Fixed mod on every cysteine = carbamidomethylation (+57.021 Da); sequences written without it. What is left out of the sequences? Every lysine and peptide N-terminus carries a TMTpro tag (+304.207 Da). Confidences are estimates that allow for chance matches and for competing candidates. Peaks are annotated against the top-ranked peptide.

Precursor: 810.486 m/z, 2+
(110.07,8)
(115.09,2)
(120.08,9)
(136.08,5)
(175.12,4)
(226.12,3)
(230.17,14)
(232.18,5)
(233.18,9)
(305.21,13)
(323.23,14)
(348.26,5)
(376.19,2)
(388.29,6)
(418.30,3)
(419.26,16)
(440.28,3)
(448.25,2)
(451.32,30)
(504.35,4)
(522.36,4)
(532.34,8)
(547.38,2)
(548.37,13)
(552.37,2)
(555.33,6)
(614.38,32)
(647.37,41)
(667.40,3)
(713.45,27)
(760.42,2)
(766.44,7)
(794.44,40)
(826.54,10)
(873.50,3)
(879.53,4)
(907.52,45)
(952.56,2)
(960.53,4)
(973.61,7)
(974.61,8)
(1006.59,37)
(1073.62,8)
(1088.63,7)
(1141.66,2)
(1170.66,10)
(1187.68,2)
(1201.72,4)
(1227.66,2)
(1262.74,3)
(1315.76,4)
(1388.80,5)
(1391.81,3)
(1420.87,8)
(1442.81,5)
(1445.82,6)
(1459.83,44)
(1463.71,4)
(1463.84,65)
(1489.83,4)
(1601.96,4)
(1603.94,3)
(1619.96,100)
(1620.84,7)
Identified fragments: 1619.96 parent | 907.52 b5 | 647.37 b3 | 794.44 b4 | 1006.59 b6 | 614.38 y2 | 451.32 y1 | 713.45 y3 | 419.26 b1 | 305.21 whole tag | 826.54 y4 | 120.08 imm F | 532.34 b2 | 766.44 a4 | 1088.63 y6 | 973.61 y5 | 136.08 imm Y | 504.35 a2 | 879.53 a5 | 1201.72 y7 | 376.19 internal-LDF
First choice: NLDFIVYK
Confidence: secure
Modifications: only the fixed ones; Chemical formula: C65[13C]14H124N12[15N]4O19; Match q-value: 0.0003; Protein: Choline O-acetyltransferase (Chat, P32738); Protein positions: 400-407; Taxon: Rattus norvegicus; Measured neutral mass: 1618.957 Da; Order taken from the database: none

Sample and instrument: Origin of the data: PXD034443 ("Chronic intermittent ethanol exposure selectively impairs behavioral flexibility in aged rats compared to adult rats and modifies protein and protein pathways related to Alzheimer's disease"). The origin of the sample is Rattus norvegicus. Recorded for this sample: material: hippocampus; time: aged (70 weeks old at start); tmt mix: ethanol gavage and water gavage rats; fraction: 13. Digested with trypsin. Acquired on Q Exactive HF.